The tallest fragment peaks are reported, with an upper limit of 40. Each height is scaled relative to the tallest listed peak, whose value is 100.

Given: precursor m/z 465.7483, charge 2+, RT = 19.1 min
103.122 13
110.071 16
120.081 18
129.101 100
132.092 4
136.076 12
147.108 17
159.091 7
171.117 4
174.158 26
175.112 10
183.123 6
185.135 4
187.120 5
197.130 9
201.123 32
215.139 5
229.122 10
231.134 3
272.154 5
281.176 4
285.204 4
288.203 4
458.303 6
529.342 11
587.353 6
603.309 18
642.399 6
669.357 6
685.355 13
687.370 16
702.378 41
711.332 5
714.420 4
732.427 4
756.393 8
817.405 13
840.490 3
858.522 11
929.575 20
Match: LDVGEELR
P(correct): 99%
Chemical formula: C39H67N11O15 | Calculated monoisotopic mass: 929.4818 Da | Intensity explained: 24% | Bond coverage: 4 of 7 | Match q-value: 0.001
Ions assigned: 201.12 = a2, 288.20 = y2, 603.31 = y5, 685.36 = y6-NH3, 702.38 = y6, 817.41 = y7

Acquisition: The digestion used trypsin.